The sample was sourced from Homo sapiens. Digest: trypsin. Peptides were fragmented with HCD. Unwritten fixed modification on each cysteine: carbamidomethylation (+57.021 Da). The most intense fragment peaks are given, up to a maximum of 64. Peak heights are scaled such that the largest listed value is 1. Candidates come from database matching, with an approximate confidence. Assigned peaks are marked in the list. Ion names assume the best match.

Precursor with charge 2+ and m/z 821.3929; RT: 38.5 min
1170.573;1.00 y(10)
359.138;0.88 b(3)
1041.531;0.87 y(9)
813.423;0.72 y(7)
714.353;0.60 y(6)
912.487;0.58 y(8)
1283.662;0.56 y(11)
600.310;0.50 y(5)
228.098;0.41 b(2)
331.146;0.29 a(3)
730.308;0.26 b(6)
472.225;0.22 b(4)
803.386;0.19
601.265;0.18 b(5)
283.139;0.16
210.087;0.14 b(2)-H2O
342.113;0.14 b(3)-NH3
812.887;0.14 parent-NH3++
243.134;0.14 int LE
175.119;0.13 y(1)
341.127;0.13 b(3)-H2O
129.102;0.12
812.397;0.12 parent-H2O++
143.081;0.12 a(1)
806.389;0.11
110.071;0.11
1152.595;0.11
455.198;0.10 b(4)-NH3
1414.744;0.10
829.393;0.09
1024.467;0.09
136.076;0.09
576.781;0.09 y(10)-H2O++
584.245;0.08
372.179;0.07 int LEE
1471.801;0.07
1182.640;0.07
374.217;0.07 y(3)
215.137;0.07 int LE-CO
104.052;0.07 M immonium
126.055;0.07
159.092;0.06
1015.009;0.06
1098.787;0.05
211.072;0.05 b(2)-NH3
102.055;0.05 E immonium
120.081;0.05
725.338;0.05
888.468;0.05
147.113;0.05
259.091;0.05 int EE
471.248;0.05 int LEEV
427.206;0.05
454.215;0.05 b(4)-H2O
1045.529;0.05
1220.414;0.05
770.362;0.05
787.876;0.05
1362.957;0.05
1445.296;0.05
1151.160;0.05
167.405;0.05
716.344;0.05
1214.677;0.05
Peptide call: (ac)-QGMLEEVVNPEAQR [99%]
Mods: acetylation on the N-terminus; Chemical formula: C68H112N20O25S; Monoisotopic mass: 1640.7828 Da; Error: -7.0 ppm; Bonds covered: 10 of 13; Taxon: Homo sapiens; Observed mass: 1640.771 Da; Stretches of unproven order: Q1-G2, P10-E11, A12-Q13